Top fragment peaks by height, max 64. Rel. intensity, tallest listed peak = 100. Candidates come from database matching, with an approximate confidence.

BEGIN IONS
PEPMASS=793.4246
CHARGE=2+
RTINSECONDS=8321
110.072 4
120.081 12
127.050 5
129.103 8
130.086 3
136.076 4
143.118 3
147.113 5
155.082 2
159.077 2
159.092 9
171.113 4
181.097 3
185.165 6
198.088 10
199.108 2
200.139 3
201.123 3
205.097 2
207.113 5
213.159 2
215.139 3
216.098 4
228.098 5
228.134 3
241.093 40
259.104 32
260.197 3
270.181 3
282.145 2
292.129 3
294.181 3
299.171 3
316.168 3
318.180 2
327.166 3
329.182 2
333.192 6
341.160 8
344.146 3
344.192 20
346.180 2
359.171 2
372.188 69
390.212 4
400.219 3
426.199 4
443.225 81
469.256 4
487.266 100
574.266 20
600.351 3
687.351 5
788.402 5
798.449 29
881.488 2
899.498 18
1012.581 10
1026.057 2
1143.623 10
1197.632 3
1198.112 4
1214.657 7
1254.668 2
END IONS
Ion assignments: 147.11 y1, 333.19 y2, 390.21 y3, 487.27 y4, 600.35 y5, 798.45 y7, 899.50 y8, 1012.58 y9, 1143.62 y10, 1214.66 y11, 259.10 b2, 372.19 b3, 443.23 b4, 574.27 b5, 687.35 b6, 788.40 b7, 129.10 y1-H2O, 130.09 y1-NH3, 316.17 y2-NH3, 469.26 y4-H2O, 881.49 y8-H2O, 1197.63 y11-NH3, 241.09 b2-H2O, 426.20 b4-NH3, 344.19 a3, 155.08 internal-PG, 171.11 internal-TP-CO, 181.10 internal-TP-H2O, 199.11 internal-TP, 200.14 internal-NL-CO, 215.14 internal-LT, 228.13 internal-NL, 299.17 internal-NLA, 341.16 internal-PGW, 346.18 internal-MLT, 159.09 imm W
Peptide call: [Carbamyl]-TNLAMLTPTIPGWK
P(correct): 90%
Other candidates: none in contention
Elemental formula: C72H116N18O20S
Calculated mass: 1584.8334 Da
Error: +0.8 ppm
Backbone bonds with an ion: 11 of 13
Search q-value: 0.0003
Precursor neutral mass: 1584.835 Da
Residues the ladder does not order: T1-N2, P8-T9

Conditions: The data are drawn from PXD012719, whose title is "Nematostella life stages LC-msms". Taxon: Nematostella vectensis. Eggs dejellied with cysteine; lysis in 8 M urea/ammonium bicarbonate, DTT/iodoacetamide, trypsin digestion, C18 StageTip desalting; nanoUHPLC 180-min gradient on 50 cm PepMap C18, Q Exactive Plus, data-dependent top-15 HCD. Enzyme: trypsin. The data were collected using HCD fragmentation.